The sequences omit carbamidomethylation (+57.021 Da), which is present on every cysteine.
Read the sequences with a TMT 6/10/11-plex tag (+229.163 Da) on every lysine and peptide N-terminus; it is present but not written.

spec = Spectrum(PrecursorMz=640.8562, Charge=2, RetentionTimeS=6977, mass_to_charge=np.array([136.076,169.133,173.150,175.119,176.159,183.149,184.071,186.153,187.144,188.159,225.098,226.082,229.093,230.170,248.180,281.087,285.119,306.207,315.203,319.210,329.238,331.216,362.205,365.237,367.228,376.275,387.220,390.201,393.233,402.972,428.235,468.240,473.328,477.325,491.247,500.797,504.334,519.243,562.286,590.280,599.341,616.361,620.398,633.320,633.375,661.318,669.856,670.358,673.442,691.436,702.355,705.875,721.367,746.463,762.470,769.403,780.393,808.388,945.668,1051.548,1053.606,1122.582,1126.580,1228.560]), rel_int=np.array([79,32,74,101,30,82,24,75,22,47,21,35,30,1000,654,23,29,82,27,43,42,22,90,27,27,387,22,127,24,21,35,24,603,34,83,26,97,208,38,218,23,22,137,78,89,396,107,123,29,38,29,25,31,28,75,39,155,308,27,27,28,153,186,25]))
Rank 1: CEAAFPK
Match probability: 0.99
Modifications: only the fixed ones
Chemical formula: C52[13C]8H95N11[15N]2O15S
Precursor mass error: -1.7 ppm
Explained intensity: 58%
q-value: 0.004
Source protein: Vesicle-trafficking protein SEC22b (SEC22B, O75396)
Cleavage: one end was not made by the enzyme
Identified fragments:
- 230.170: whole tag
- 362.205: a1
- 376.275: y1
- 390.201: b1
- 473.328: y2
- 491.247: a2
- 519.243: b2
- 562.286: a3
- 590.280: b3
- 620.398: y3
- 633.320: a4
- 661.318: b4
- 691.436: y4
- 762.470: y5
- 780.393: a5
- 808.388: b5

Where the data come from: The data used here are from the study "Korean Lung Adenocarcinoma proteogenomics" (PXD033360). The specimen is from Homo sapiens. Cleavage enzyme: trypsin. Acquisition details: instrument Q Exactive, fragmentation HCD.